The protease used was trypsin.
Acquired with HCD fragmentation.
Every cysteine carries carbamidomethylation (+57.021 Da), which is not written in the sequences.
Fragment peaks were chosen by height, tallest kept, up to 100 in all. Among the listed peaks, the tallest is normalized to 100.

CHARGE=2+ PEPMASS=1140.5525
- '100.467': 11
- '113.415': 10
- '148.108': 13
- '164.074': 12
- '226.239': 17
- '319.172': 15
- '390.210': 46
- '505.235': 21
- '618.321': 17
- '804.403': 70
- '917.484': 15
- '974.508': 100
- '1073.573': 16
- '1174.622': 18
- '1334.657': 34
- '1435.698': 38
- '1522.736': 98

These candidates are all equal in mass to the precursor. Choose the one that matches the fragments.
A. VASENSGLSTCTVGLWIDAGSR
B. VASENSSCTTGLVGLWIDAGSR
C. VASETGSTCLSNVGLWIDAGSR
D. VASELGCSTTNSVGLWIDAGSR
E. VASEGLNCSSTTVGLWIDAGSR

Option A, VASENSGLSTCTVGLWIDAGSR.

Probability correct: 99%
Peak labels: y9 974.508 | y14 1522.736 | y7 804.403 | y4 390.210 | y13 1435.698 | y12 1334.657 | y5 505.235 | y11 1174.622 | y6 618.321 | y10 1073.573 | y3 319.172 | y8 917.484